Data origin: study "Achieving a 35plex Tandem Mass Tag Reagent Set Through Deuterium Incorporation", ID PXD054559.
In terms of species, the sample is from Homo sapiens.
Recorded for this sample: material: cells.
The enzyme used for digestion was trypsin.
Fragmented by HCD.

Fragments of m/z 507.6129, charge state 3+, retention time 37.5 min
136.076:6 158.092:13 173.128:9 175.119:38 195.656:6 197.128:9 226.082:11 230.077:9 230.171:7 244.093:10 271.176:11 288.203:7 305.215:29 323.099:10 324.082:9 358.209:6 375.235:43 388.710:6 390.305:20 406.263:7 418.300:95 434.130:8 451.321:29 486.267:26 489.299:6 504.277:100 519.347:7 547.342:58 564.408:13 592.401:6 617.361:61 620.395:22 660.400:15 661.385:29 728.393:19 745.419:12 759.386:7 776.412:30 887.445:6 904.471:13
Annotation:
- y1, 175.119
- y2, 288.203
- y3, 375.235
- y4, 504.277
- y5, 617.361
- y6, 745.419
- b1, 418.300
- b2, 547.342
- b3, 661.385
- b4, 776.412
- b5, 904.471
- y1-NH3, 158.092
- y2-NH3, 271.176
- y3-NH3, 358.209
- y4-H2O, 486.267
- y6-NH3, 728.393
- b4-NH3, 759.386
- b5-NH3, 887.445
- a1, 390.305
- a2, 519.347
- int EN-H2O, 226.082
- int ND, 230.077
- int EN, 244.093
- whole tag, 305.215
Shortlist:
- (+304.21)-LENDQIESLR | 99%
Mods: a TMTpro tag on the N-terminus
Backbone bonds with an ion: 9 of 9
From protein: Methionine--tRNA ligase, cytoplasmic (MARS1, P56192)
Residues: 805-814
Organism: Homo sapiens
Order not shown by the fragments: none